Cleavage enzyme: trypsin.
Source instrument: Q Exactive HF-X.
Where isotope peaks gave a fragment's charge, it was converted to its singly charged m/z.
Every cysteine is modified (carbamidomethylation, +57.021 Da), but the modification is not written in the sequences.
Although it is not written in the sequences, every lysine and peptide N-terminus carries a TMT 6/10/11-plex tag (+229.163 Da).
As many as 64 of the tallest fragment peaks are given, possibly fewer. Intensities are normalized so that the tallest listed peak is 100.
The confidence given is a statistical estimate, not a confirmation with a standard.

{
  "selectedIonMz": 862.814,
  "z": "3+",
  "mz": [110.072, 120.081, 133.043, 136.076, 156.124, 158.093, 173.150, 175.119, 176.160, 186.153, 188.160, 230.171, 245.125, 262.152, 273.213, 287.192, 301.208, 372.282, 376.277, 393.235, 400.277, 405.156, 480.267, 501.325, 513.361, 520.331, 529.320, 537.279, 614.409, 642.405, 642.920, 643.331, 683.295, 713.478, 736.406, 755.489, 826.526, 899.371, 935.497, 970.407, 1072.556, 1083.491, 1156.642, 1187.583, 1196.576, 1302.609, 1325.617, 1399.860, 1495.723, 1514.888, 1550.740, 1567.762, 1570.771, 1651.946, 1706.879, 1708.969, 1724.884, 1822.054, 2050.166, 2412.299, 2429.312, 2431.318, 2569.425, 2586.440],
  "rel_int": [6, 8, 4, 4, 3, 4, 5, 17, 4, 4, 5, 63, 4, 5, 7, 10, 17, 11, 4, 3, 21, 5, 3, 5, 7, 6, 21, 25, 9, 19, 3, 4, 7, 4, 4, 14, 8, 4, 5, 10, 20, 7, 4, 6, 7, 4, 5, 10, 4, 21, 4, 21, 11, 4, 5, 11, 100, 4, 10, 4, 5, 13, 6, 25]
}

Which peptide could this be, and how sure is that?
AVLTVVKDDDHGILDQFSR - very strong, 99%

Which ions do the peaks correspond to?
230.171 cleaved tag | 2586.440 prec | 537.279 y4 | 1514.888 b10 | 400.277 b2 | 1072.556 y9 | 175.119 y1 | 301.208 b1 | 372.282 a2 | 1708.969 b12 | 2050.166 b15 | 1399.860 b9 | 614.409 b4 | 120.081 F immonium | 513.361 b3 | 273.213 a1 | 110.072 H immonium | 1187.583 y10 | 935.497 y8 | 262.152 y2 | 158.093 y1-NH3 | 713.478 b5 | 1651.946 b11 | 1302.609 y11 | 245.125 y2-NH3 | 1822.054 b13 | 642.920 b8 2+

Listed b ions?
b1, b2, b3, b4, b5, b8, b9, b10, b11, b12, b13 and b15.

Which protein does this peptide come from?
PALM2-AKAP2 fusion protein (PALM2AKAP2, Q9Y2D5), residues 673 to 691.

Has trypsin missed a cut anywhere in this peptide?
Yes, 1: after K7.